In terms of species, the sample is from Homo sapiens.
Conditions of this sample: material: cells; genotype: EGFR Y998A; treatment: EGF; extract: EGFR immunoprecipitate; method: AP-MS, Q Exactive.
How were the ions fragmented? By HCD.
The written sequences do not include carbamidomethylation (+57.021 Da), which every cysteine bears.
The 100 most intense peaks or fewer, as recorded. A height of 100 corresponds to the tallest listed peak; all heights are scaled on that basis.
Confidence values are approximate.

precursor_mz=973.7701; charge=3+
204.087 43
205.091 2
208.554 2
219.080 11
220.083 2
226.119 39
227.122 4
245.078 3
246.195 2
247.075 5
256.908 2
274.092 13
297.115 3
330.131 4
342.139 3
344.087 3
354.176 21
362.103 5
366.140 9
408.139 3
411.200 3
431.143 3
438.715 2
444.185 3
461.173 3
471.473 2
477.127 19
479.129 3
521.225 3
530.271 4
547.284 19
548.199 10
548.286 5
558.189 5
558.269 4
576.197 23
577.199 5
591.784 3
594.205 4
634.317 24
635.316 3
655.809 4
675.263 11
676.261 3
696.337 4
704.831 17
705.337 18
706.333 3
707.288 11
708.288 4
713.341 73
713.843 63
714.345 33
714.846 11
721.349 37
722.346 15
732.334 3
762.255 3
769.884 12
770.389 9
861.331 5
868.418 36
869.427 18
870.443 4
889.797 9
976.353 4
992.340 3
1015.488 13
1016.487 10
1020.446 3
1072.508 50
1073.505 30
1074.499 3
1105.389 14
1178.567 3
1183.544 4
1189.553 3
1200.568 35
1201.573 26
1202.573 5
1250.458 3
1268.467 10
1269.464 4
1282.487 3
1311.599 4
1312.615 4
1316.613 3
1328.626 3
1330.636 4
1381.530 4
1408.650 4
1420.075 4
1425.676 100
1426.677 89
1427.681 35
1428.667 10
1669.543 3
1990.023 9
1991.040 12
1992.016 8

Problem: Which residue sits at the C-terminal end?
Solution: Arginine (R).

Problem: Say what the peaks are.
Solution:
547.284  y5
634.317  y6
721.349  y7
868.418  y8
1015.488  y9
1072.508  y10
1200.568  y11
1328.626  y12
1425.676  y13
713.341  y13++
769.884  y14++
247.075  b2
362.103  b3
477.127  b4
576.197  b5
675.263  b6
861.331  b8
976.353  b9
1268.467  b11
1183.544  y11-NH3
591.784  y11-H2O++
1311.599  y12-NH3
655.809  y12-H2O++
1408.650  y13-NH3
704.831  y13-NH3++
344.087  b3-H2O
558.189  b5-H2O
1250.458  b11-H2O
219.080  a2
548.199  a5
226.119  internal-PQ
245.078  internal-DE
330.131  internal-DDV
354.176  internal-PQQ
408.139  internal-DEY
411.200  internal-PQQG
431.143  internal-DADE
461.173  internal-MDDV
521.225  internal-DEYL
558.269  internal-PQQGF
705.337  internal-PQQGFF
220.083  a2 M+1
227.122  internal-PQ M+1
548.286  y5 M+1
577.199  b5 M+1
635.316  y6 M+1
676.261  b6 M+1
713.843  y13++ M+1
714.345  y13++ M+2
714.846  y13++ M+3
722.346  y7 M+1
770.389  y14++ M+1
869.427  y8 M+1
1016.487  y9 M+1
1073.505  y10 M+1
1074.499  y10 M+2
1201.573  y11 M+1
1202.573  y11 M+2
1269.464  b11 M+1
1426.677  y13 M+1
1427.681  y13 M+2

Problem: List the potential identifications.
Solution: DMDDVVDADEYLIPQQGFFSSPSTSR
Certainty: 99%